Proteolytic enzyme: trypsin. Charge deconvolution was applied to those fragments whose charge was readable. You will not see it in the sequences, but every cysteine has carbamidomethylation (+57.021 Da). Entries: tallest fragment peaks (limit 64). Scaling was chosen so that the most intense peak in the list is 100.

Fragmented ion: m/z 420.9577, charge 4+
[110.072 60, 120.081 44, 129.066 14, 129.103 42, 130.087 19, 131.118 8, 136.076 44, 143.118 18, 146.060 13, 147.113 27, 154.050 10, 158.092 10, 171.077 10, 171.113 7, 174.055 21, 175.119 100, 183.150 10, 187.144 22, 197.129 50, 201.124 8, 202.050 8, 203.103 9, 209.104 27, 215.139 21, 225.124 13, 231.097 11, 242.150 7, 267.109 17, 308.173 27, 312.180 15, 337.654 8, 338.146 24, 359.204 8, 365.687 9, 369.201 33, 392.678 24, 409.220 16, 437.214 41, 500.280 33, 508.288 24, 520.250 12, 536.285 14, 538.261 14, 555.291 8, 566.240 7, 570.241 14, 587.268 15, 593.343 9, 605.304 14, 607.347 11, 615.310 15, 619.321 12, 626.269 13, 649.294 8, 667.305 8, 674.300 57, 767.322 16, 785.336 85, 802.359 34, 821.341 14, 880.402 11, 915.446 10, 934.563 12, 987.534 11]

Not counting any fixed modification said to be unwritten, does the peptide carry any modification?
Yes, as follows: dioxidation on W11.

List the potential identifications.
VAHEVTEIQSW[+31.9898]GHR (0.90)

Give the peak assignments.
| m/z | ion |
|---|---|
| 110.072 | imm H |
| 143.118 | a2 |
| 158.092 | y1-NH3 |
| 171.113 | b2 |
| 175.119 | y1 |
| 201.124 | int(VT) |
| 203.103 | int(TE-CO) |
| 209.104 | int(AH) |
| 231.097 | int(TE) |
| 242.150 | int(IQ) |
| 267.109 | int(HE) |
| 308.173 | b3 |
| 312.180 | y2 |
| 337.654 | y5 2+ |
| 338.146 | int(AHE) |
| 369.201 | y3 |
| 392.678 | y6-H2O 2+ |
| 409.220 | a4 |
| 437.214 | b4 |
| 508.288 | a5 |
| 536.285 | b5 |
| 570.241 | y4-NH3 |
| 587.268 | y4 |
| 619.321 | b6-H2O |
| 674.300 | y5 |
| 785.336 | y6-NH3 |
| 802.359 | y6 |
| 915.446 | y7 |